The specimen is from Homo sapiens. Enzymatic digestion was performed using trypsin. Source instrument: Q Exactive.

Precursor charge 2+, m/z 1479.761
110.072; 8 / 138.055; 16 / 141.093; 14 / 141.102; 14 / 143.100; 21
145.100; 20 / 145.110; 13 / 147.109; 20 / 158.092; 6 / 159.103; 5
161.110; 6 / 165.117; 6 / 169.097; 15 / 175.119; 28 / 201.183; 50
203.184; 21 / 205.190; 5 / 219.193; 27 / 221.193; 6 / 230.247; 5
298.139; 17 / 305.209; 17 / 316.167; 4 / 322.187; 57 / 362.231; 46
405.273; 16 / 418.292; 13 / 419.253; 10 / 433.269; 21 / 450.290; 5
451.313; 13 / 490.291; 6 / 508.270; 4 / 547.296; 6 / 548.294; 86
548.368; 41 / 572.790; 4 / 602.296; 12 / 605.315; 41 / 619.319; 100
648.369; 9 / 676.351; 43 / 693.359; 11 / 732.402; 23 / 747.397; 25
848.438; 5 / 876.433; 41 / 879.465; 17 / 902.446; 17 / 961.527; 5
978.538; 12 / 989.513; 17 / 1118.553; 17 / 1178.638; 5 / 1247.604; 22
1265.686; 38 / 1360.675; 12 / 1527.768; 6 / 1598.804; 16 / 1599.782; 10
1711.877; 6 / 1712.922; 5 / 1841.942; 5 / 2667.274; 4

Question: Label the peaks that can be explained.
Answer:
175.119  y1 +R
322.187  y2 +F
619.319  y5 +PAE
732.402  y6 +I
879.465  y7 +F
978.538  y8 +V
1178.638  y10 +SL
1265.686  y11 +S
1527.768  y13 +FD
1598.804  y14 +A
1711.877  y15 +I
362.231  b1 +[+304.2054]-G
433.269  b2 +A
548.294  b3 +D
676.351  b4 +Q
747.397  b5 +A
876.433  b6 +E
989.513  b7 +L
1118.553  b8 +E
1247.604  b9 +E
1360.675  b10 +I
158.092  y1-NH3
602.296  y5-NH3
961.527  y8-NH3
405.273  a2
848.438  a6
141.102  internal PA-CO
169.097  internal PA
298.139  internal PAE
305.209  intact tag

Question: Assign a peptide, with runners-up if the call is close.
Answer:
  [+304.2054]-GADQAELEEIAFDSSLVFIPAEFR | near certain, 99%